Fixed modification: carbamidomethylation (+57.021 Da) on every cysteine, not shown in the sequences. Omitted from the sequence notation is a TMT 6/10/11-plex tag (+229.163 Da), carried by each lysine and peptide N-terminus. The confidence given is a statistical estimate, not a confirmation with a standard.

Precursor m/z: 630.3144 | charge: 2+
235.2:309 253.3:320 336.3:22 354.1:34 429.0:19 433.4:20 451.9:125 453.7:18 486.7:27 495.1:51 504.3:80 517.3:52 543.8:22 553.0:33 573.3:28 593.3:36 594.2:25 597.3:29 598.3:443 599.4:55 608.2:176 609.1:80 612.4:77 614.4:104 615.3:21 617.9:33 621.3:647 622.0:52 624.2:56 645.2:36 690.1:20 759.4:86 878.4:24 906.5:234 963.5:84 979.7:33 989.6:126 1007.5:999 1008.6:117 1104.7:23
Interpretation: GTEQGGFTPH (99%)
Mods: only the fixed ones; Backbone bonds with an ion: 6 of 9; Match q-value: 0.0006; Organism: Paratrimastix pyriformis; Measured neutral mass: 1258.614 Da; Termini: one end was not made by the enzyme; Residues whose order the peaks leave open: G1-E3
Ion assignments:
b8: 1007.5
precursor-H2O²⁺: 621.3
y2: 253.3
y2-H2O: 235.2
b7: 906.5
b8-H2O: 989.6
b8 M+1: 1008.6
b6: 759.4
b3: 517.3
b4: 645.2
y3: 354.1
y6-H2O: 597.3
b9: 1104.7
y3-H2O: 336.3

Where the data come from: The sample comes from Paratrimastix pyriformis. Protein digestion was performed with trypsin. Fragmentation was carried out by CID, with Orbitrap Fusion as the instrument. Fragment tolerance: 0.5 m/z.